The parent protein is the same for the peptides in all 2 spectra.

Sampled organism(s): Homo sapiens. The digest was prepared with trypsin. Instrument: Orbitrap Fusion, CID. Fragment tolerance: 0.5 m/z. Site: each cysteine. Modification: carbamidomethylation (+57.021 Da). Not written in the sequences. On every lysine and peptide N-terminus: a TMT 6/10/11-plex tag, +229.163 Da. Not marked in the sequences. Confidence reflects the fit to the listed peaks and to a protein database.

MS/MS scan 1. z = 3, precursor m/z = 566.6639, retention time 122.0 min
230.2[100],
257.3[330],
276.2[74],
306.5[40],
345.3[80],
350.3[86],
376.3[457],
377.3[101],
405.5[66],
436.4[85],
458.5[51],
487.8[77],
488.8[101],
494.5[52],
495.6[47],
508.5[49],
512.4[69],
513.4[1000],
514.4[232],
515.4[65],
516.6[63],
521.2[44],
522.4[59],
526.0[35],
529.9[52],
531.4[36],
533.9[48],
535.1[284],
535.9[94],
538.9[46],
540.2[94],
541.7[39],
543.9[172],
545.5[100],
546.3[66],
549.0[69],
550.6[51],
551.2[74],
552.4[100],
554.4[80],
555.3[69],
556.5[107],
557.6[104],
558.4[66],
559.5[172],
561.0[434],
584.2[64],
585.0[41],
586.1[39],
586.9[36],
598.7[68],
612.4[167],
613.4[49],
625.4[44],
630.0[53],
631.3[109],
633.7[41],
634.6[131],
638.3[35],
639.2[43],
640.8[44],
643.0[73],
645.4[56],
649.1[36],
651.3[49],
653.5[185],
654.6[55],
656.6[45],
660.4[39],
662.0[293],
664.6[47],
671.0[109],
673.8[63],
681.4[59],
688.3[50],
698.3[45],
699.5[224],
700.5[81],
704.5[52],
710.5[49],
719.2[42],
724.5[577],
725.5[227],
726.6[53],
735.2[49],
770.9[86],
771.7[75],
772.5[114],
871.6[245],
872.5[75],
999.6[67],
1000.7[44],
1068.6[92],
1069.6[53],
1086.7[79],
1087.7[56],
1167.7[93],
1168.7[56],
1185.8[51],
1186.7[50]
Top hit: FYLAFQSVHK (99%)
Interpreted peaks: 257.3 [y2^2]; 350.3 [y4^2]; 376.3 [y1]; 436.4 [b5^2]; 487.8 [y6^2]; 512.4 [a2]; 513.4 [y2]; 514.4 [y2+i]; 535.1 [b7-H2O^2]; 543.9 [b7^2]; 561.0 [prec-H2O^3]; 612.4 [y3]; 613.4 [y3+i]; 653.5 [b3]; 654.6 [b3+i]; 662.0 [b9^2]; 699.5 [y4]; 700.5 [y4+i]; 724.5 [b4]; 725.5 [b4+i]; 871.6 [b5]; 872.5 [b5+i]; 999.6 [b6]; 1000.7 [b6+i]; 1068.6 [b7-H2O]; 1086.7 [b7]; 1087.7 [b7+i]; 1167.7 [b8-H2O]; 1168.7 [b8-H2O+i]; 1185.8 [b8]

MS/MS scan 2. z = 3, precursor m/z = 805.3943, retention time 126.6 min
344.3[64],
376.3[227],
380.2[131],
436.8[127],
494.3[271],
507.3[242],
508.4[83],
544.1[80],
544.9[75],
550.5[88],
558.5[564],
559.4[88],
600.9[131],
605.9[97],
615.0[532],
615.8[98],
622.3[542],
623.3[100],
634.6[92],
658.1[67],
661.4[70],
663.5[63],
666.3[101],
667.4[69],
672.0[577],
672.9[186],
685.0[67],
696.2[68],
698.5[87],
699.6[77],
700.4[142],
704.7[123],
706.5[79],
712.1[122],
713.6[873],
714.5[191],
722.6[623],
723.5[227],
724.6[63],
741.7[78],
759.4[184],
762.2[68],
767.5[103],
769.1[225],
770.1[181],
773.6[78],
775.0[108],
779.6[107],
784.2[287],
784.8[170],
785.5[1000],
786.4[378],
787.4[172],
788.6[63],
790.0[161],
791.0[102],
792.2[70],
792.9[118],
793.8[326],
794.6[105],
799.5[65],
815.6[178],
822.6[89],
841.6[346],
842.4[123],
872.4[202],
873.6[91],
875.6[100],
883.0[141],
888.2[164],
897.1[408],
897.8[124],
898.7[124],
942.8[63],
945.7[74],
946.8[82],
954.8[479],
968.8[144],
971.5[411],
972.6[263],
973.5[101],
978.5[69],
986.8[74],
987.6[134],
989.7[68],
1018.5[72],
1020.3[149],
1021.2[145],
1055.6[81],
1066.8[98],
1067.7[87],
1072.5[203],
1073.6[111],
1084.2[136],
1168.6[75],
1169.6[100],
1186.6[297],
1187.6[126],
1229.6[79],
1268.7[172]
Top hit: MTCHIDQLNTWYDMK (99%)
Interpreted peaks: 376.3 [y1]; 380.2 [b4^2]; 436.8 [b5^2]; 494.3 [b6^2]; 507.3 [y2]; 508.4 [y2+i]; 558.5 [b7^2]; 605.9 [b8-H2O^2]; 615.0 [b8^2]; 622.3 [y3 or b3]; 672.0 [b9^2]; 713.6 [b10-H2O^2]; 722.6 [b10^2]; 759.4 [b4]; 785.5 [y4]; 786.4 [y4+i]; 799.5 [prec-H2O^3]; 815.6 [b11^2]; 872.4 [b5]; 897.1 [y12^2 or b12^2]; 954.8 [b13^2]; 971.5 [y5]; 972.6 [y5+i]; 1018.5 [y14-H2O^2]; 1055.6 [y6-NH3]; 1072.5 [y6]; 1073.6 [y6+i]; 1168.6 [y7-H2O]; 1169.6 [y7-NH3]; 1186.6 [y7]; 1187.6 [y7+i]

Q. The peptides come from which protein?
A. WASH complex subunit 5 (WASHC5, Q12768).

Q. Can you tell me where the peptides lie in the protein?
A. FYLAFQSVHK (95-104), MTCHIDQLNTWYDMK (836-850).

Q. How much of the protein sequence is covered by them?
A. Of 1159 residues, they cover 25 (2%).